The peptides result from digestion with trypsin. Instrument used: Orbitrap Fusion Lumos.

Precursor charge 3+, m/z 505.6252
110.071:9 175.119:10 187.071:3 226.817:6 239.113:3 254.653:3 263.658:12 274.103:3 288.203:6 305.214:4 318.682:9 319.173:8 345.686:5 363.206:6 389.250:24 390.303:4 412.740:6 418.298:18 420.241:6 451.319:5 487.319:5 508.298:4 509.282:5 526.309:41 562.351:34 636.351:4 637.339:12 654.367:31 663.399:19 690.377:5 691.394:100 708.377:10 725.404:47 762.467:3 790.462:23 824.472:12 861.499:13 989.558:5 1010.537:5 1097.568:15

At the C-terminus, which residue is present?
Arginine [R].

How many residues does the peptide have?
Residue count: 11.

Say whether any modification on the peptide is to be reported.
Yes, it has a TMTpro tag on the N-terminus.

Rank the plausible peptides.
1. [+304.2071]-LSGEVAQHTLR, 99%

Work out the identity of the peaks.
b4	691.394
y6	725.404
y4	526.309
b3	562.351
y5	654.367
y3	389.250
b5	790.462
a4	663.399
b1	418.298
y10	1097.568
b6	861.499
y4^2	263.658
y5-NH3	637.339
y7	824.472
y1	175.119
y6-NH3	708.377
y5-H2O^2	318.682
H immonium	110.071
y5-NH3^2	319.173
y7^2	412.740
y6^2	363.206
y2	288.203
b2-H2O	487.319
y9	1010.537
b7	989.558
y4-NH3	509.282
intact tag	305.214
a1	390.303
y4-H2O	508.298
y5-H2O	636.351
internal SGE	274.103
internal GE	187.071
y4-H2O^2	254.653
a5	762.467
internal HT	239.113

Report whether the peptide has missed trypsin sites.
Zero.